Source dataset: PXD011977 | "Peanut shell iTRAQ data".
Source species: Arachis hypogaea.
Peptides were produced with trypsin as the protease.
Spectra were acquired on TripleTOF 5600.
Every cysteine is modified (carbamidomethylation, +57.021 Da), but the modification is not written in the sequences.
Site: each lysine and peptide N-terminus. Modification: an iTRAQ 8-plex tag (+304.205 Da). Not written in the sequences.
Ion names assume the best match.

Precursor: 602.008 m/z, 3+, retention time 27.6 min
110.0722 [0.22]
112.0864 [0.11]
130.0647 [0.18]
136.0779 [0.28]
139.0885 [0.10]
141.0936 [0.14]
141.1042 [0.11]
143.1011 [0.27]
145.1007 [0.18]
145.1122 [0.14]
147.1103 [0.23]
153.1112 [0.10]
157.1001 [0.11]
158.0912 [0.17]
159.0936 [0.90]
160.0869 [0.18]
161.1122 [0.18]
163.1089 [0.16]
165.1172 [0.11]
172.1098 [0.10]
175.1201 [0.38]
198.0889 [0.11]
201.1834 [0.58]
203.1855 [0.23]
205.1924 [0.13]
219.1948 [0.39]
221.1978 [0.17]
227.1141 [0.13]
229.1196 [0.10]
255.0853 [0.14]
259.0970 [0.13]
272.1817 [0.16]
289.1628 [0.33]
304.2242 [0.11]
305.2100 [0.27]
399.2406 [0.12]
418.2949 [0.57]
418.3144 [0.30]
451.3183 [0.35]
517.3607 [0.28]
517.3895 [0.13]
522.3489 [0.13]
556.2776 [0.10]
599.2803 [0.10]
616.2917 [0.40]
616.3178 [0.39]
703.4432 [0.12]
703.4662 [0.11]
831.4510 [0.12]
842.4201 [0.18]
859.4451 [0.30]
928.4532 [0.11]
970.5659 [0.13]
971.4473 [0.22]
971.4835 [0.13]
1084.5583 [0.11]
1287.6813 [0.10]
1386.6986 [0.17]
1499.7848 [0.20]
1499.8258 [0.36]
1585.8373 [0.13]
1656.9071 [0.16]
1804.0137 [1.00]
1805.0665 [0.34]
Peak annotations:
m/z 175.12: y1
m/z 289.16: y3
m/z 859.45: y8
m/z 1386.70: y12
m/z 418.29: b1
m/z 517.36: b2
m/z 703.44: b3
m/z 158.09: y1-NH3
m/z 599.28: y6-NH3
m/z 842.42: y8-NH3
m/z 971.45: y9-NH3
m/z 1084.56: y10-NH3
m/z 399.24: internal VWL
m/z 112.09: imm. R-NH3
m/z 159.09: imm. W
m/z 305.21: whole tag
Likeliest peptide: LVWLESRPTEGGR [99%]
Formula: C73[13C]7H130N23[15N]O23 | Monoisotopic mass: 1802.9946 Da | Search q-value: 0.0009 | Neutral mass: 1803.002 Da | Residues the ladder does not order: L4-E5, S6-E10